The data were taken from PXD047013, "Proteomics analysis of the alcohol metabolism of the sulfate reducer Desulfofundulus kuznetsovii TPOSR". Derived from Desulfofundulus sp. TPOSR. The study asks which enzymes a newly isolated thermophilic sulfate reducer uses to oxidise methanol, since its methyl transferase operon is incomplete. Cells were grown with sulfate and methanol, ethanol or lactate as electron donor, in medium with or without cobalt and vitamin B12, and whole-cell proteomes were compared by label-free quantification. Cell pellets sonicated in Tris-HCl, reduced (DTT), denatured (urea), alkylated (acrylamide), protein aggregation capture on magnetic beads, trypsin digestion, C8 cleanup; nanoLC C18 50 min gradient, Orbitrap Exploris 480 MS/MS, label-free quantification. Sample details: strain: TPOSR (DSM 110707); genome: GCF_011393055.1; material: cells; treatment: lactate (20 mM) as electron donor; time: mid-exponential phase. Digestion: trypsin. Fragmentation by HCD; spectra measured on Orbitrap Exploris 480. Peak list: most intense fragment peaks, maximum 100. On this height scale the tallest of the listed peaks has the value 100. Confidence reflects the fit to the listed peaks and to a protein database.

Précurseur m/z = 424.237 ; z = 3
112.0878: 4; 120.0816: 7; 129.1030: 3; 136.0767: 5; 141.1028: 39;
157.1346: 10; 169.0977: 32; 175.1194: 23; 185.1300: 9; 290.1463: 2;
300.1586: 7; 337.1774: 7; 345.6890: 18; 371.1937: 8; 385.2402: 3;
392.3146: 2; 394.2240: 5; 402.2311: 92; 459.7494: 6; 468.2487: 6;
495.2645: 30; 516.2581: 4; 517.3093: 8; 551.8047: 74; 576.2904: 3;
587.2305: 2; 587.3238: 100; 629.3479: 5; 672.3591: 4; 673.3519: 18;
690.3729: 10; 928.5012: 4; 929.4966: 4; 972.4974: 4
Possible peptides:
* PAIADIPFRDR: 99%
Molecular formula: C57H91N17O16 | Calculated mass: 1269.6830 Da | Share of listed intensity explained: 93% | Cleavages seen: 8 of 10 | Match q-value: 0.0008 | Source protein: Iron-sulfur cluster-binding protein (SAMN02745219_00336, A0A1M6B7J8) | Observed mass: 1269.689 Da | Stretches of unproven order: P7-R9
Peak assignments:
  112.0878 R-NH3 immonium
  120.0816 F immonium
  141.1028 a2
  157.1346 int(AI-CO)
  169.0977 b2
  175.1194 y1
  185.1300 int(AI)
  290.1463 y2
  300.1586 int(IAD)
  337.1774 y5-NH3++
  345.6890 y5++
  371.1937 int(AIAD)
  402.2311 y6++
  459.7494 y7++
  468.2487 b5
  495.2645 y8++
  516.2581 int(PFRD)
  551.8047 y9++
  576.2904 y4-NH3
  587.3238 y10++
  672.3591 y5-H2O
  673.3519 y5-NH3
  690.3729 y5
  972.4974 y8-NH3